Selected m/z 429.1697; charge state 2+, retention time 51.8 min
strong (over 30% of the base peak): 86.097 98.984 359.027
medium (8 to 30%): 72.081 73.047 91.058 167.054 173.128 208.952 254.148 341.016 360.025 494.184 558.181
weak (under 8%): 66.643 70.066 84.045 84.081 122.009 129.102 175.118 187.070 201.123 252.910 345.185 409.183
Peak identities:
175.12: y1 +R
409.18: y3 +SM[+15.9949]
558.18: y4 +C[+45.9877]
187.07: b2 +EG
494.18: y4-CH4SO
84.05: immonium E-H2O
86.10: immonium L/I
Best hit: EGIC[+45.9877]SM[+15.9949]R
Confidence: firm
Molecular formula: C31H56N10O12S3
Precursor mass error: +0.8 ppm

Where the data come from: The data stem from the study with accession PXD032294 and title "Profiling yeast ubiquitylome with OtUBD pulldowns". The sample was taken from Saccharomyces cerevisiae. The sample: material: whole cell lysate, affinity pulldown eluate; medium: YPD; time: mid-exponential phase. Enzyme: trypsin. What were the spectra measured on? Q Exactive.